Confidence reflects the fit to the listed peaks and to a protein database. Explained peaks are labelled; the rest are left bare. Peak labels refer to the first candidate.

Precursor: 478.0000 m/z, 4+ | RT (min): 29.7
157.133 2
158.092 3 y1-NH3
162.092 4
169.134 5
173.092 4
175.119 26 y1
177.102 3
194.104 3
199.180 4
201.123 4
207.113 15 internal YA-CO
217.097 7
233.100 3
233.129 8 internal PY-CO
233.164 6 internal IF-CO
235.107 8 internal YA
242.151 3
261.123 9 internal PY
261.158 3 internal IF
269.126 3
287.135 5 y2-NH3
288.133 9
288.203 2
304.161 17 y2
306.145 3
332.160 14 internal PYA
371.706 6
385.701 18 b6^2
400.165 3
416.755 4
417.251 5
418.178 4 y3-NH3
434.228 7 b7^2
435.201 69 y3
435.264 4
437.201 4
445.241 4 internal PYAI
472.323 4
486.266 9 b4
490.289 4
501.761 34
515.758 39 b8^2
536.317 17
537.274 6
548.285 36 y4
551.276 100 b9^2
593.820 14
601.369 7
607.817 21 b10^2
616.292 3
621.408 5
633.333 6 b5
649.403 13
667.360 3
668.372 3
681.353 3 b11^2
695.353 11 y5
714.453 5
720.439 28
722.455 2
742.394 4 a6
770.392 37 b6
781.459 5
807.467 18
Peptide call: TRLDFHPYAIFLMER
Reliability: 0.99
Modified residues: none | Molecular formula: C89H133N23O22S | Theoretical neutral mass: 1907.9716 Da | Mass error: -0.4 ppm | Matched intensity: 65% | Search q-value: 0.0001 | From protein: Prostacyclin synthase (Ptgis, O35074) | Residues: 93-107 | Protein's organism: Mus musculus | Measured neutral mass: 1907.971 Da | Stretches of unproven order: T1-D4

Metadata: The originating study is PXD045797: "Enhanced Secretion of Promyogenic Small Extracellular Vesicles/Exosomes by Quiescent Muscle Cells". The sample material stems from Mus musculus. Conditions of this sample: strain: C2C12A2 myoblast subclone; material: small extracellular vesicles (exosomes) from culture supernatant; extract: ultracentrifugation exosome pellet, SDS-PAGE in-gel trypsin digest. Enzyme used for proteolysis: trypsin. The instrument in this experiment was Orbitrap Exploris 240; ions were fragmented by HCD.